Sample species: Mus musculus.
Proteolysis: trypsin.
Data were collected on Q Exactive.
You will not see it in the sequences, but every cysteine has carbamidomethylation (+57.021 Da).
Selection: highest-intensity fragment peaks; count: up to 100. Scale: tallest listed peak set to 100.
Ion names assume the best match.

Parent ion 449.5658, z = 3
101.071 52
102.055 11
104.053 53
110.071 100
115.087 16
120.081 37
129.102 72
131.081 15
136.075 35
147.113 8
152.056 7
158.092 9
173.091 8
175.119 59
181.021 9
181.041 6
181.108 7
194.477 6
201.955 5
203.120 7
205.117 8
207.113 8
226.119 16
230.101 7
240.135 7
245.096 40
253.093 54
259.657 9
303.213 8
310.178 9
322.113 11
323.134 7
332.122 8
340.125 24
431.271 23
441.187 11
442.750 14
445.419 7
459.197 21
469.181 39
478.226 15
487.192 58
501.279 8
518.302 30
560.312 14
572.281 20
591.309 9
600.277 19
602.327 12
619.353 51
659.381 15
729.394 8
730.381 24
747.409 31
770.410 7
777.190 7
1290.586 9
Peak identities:
175.119 y1
303.213 y2
431.271 y3
518.302 y4
259.657 y4++
619.353 y5
310.178 y5++
747.409 y6
253.093 b2
340.125 b3
487.192 b4
600.277 b5
158.092 y1-NH3
501.279 y4-NH3
602.327 y5-NH3
729.394 y6-H2O
730.381 y6-NH3
322.113 b3-H2O
469.181 b4-H2O
459.197 a4
572.281 a5
101.071 Q immonium
110.071 H immonium
120.081 F immonium
Likeliest peptide: HDSFIQTSQKR [confident]
Molecular formula: C57H91N19O19; Monoisotopic mass: 1345.6739 Da; Precursor error: +1.3 ppm; Cleavages seen: 9 of 10; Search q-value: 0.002; Order taken from the database: H1-D2